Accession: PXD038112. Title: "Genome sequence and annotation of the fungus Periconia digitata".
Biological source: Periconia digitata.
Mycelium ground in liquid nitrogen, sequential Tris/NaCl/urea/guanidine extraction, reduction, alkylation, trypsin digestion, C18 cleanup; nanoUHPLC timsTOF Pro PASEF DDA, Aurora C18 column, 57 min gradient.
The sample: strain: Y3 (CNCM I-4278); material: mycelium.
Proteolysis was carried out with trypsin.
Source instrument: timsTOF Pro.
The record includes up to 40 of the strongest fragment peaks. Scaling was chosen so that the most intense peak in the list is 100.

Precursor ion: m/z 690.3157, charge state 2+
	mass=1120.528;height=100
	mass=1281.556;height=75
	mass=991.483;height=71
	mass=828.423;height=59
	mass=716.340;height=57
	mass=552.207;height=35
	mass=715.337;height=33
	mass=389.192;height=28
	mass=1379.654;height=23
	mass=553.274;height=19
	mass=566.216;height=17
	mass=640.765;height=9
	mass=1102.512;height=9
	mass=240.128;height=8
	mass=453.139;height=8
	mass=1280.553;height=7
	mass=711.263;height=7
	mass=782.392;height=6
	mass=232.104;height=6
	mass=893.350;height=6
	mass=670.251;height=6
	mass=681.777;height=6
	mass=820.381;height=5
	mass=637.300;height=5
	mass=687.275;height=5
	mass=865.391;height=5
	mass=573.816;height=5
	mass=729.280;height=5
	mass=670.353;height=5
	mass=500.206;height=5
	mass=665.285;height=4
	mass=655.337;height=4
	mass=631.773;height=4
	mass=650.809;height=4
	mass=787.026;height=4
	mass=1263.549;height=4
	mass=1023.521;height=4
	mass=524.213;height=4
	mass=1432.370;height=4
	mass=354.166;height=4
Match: VC(+57.02)EYLYYNQK
Probability: 0.99
Mods: carbamidomethylation on C2; Formula: C63H90N14O19S; Theoretical neutral mass: 1378.6227 Da; Precursor error: -4.3 ppm; Explained intensity: 51%; Cleavages seen: 5 of 9; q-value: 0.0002; Protein's organism: Periconia digitata; Measured neutral mass: 1378.617 Da; Order not fixed by the main ion series: Y6-K10
Annotation: 1120.528: y8, 991.483: y7, 828.423: y6, 552.207: b4, 715.337: y5, 1102.512: y8-18, 453.139: internal C(+57.02)EY, 1280.553: y9, 637.300: a5, 665.285: b5, 631.773: y9-18^2+, 1263.549: y9-17, 524.213: a4